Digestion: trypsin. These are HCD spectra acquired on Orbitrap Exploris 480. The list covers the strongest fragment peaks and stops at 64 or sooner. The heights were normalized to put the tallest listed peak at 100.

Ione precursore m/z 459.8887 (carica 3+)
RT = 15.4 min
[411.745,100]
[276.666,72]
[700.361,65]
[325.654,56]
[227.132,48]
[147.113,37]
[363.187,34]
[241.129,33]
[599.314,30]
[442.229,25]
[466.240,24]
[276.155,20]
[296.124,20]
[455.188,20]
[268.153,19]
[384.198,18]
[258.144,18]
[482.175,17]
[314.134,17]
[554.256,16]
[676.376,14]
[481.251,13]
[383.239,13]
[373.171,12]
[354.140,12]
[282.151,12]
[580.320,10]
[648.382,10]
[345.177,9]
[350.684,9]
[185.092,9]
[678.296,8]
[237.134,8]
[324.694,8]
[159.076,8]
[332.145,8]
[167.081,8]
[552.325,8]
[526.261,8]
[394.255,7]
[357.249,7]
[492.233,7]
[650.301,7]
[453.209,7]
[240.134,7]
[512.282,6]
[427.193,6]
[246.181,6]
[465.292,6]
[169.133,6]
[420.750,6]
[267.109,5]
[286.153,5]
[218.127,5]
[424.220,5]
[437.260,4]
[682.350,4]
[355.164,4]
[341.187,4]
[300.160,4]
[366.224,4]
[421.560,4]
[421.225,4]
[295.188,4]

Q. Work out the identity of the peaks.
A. 147.113 = y1 | 159.076 = b2 | 241.129 = b5-H3PO4++ | 246.181 = y2 | 300.160 = y5++ | 341.187 = b7-H3PO4++ | 350.684 = y6++ | 354.140 = int. SEH | 355.164 = y9+++ | 383.239 = y3 | 384.198 = b4-H3PO4 | 453.209 = int. SEHV | 455.188 = int. TSEH | 481.251 = b5-H3PO4 | 482.175 = b4 | 512.282 = y4 | 580.320 = b6-H3PO4 | 599.314 = y5 | 650.301 = a6 | 678.296 = b6 | 682.350 = y6-H2O | 700.361 = y6

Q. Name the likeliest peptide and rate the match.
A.
* SARS[Phospho]PVTSEHVK [good, 95%]
* S[Phospho]ARSPVTSEHVK [speculative, 5%]